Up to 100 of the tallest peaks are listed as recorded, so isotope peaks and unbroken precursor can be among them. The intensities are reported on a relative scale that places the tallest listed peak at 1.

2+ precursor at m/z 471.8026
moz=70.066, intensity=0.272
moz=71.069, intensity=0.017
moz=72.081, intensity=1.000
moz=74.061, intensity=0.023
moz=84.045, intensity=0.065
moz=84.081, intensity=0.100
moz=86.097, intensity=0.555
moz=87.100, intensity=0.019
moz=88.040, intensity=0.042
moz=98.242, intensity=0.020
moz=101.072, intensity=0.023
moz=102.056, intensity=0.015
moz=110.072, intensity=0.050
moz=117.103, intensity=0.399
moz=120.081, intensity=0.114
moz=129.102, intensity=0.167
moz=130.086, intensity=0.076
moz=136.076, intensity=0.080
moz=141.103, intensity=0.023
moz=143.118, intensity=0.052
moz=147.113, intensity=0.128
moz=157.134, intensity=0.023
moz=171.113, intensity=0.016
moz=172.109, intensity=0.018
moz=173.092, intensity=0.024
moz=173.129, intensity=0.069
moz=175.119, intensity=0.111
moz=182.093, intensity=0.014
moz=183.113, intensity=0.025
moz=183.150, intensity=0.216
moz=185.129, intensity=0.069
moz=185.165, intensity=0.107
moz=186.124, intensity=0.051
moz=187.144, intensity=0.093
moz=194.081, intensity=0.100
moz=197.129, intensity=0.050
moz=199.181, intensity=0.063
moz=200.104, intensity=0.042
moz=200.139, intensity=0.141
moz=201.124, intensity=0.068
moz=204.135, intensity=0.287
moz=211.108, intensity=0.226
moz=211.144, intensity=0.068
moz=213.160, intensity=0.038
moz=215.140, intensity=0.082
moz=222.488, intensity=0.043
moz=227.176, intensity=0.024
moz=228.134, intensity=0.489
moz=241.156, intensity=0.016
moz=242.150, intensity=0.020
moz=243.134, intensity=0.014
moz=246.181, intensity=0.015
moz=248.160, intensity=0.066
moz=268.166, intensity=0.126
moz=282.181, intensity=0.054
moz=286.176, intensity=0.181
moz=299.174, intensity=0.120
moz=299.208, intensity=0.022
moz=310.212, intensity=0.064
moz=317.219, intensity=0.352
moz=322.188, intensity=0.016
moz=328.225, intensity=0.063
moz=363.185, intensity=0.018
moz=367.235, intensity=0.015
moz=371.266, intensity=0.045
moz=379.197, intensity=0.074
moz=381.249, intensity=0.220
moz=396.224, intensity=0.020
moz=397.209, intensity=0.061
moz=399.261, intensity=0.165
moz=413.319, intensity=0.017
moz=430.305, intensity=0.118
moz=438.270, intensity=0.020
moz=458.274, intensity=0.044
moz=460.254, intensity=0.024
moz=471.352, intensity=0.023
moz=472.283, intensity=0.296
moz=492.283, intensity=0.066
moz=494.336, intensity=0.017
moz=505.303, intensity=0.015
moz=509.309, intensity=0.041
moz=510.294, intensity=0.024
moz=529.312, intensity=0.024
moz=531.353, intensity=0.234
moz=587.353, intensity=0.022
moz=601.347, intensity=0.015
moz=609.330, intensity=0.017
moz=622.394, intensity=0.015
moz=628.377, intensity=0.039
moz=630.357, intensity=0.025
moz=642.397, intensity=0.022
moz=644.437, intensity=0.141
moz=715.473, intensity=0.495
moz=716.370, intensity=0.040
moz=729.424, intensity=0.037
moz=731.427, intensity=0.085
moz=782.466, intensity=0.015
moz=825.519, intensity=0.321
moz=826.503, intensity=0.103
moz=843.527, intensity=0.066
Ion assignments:
147.113	y1 +K
204.135	y2 +G
317.219	y3 +L
430.305	y4 +I
531.353	y5 +T
644.437	y6 +I
715.473	y7 +A
843.527	y8 +Q
228.134	b2 +VQ
299.174	b3 +A
129.102	y1-H2O
130.086	y1-NH3
186.124	y2-H2O
299.208	y3-H2O
825.519	y8-H2O
826.503	y8-NH3
211.108	b2-NH3
200.139	a2
143.118	internal LG-CO
157.134	internal AI-CO
171.113	internal LG
172.109	internal QA-CO
185.129	internal AI
187.144	internal IT-CO
197.129	internal IT-H2O
199.181	internal IL-CO
200.104	internal QA
215.140	internal IT
227.176	internal IL
268.166	internal AIT-H2O
286.176	internal AIT
310.212	internal ITI-H2O
328.225	internal ITI
399.261	internal AITI
72.081	imm. V
74.061	imm. T
84.045	imm. Q-NH3
84.081	imm. K-NH3
86.097	imm. L/I
101.072	imm. Q
87.100	imm. L/I isotope
Leading candidate: VQAITILGK (99%)
Chemical formula: C43H79N11O12 | Calculated mass: 941.5910 Da | Precursor mass error: -0.3 ppm | Matched intensity: 65% | Bonds covered: 8 of 8 | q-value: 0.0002 | Source protein: Mannose-1-phosphate guanyltransferase (SMACR_06963, A0A8S8ZJ48) | Position in protein: 411-419 | Protein's organism: Sordaria macrospora | Order not fixed by the main ion series: none

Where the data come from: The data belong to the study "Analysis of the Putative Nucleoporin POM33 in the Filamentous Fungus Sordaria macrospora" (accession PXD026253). Sampled organism(s): Sordaria macrospora. Recorded for this sample: material: mycelium; medium: biomalt maize medium (BMM), liquid; time: 3 days growth; extract: anti-TagRFP-T pulldown, in-gel tryptic digest. The peptides come from proteins digested with trypsin. Analysis was carried out on Q Exactive HF. Multiply charged fragments may be listed at their singly charged m/z, since the data were charge-deconvoluted.